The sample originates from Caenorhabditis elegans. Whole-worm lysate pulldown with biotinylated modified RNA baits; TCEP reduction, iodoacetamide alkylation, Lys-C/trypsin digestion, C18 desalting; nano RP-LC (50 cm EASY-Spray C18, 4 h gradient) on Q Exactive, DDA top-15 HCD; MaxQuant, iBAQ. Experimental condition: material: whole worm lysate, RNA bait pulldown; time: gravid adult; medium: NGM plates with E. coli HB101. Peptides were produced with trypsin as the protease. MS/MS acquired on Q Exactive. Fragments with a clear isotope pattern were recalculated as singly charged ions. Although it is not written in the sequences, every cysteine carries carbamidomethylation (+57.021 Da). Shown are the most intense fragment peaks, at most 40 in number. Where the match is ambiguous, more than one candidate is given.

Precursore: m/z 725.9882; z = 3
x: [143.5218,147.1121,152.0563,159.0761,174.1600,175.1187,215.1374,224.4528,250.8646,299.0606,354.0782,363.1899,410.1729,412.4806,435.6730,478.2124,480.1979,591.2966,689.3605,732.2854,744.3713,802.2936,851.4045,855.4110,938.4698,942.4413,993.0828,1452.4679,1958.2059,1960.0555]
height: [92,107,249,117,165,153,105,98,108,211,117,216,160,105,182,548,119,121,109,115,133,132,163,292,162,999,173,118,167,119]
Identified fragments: y1 (147.1121) | y3 (363.1899) | y4 (478.2124) | y5 (591.2966) | y7 (855.4110) | y8 (942.4413) | b6 (732.2854) | b7-NH3 (802.2936)
ID: NLQM[+15.9949]NDSCAAISTYLN[+0.9840]SEK - good, 90%
Modified residues: oxidation on M4 and deamidation on N16 | Chemical formula: C88H142N24O36S2 | Theoretical neutral mass: 2174.9460 Da | Precursor mass error: -1.5 ppm | Matched intensity: 45% | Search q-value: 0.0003 | Protein match: HMG box domain-containing protein (penr-1, O16487) | Location: 136-154 | Taxon: Caenorhabditis elegans | Order not shown by the fragments: N1-D6, S7-I11, T13-Y14, S17-E18